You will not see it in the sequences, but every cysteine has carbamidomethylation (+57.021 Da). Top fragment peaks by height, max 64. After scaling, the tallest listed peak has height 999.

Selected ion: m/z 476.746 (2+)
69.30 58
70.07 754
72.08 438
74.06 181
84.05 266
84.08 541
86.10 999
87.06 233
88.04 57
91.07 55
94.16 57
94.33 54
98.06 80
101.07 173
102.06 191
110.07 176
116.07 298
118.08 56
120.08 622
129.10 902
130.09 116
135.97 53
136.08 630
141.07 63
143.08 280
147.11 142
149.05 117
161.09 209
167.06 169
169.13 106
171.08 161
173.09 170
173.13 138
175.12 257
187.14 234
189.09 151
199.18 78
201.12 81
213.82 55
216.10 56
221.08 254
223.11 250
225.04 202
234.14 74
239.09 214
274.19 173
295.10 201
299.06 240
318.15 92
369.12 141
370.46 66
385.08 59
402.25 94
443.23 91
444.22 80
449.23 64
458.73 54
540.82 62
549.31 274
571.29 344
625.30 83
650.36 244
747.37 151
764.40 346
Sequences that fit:
  STNTFQVR, 0.99
Calculated mass: 951.4774 Da
Explained intensity: 30%
Measured neutral mass: 951.477 Da
Residues whose order the peaks leave open: S1-T2
Interpreted peaks: {"175.12": "y1+", "274.19": "y2+", "402.25": "y3+", "549.31": "y4+", "650.36": "y5+", "764.40": "y6+", "189.09": "b2+", "747.37": "y6-NH3+", "171.08": "b2-H2O+", "161.09": "a2+", "72.08": "immonium V", "74.06": "immonium T", "84.05": "immonium Q-NH3", "87.06": "immonium N", "101.07": "immonium Q", "120.08": "immonium F"}

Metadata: Derived from Arabidopsis thaliana. Anti-GFP co-immunoprecipitation from 14-day-old Arabidopsis seedlings; LC-MS/MS on a Q Exactive Plus with HCD fragmentation. Experimental condition: material: seedlings; time: 14 days; extract: anti-GFP co-immunoprecipitate. Protease for the digest: trypsin. Multiply charged fragments may be listed at their singly charged m/z, since the data were charge-deconvoluted.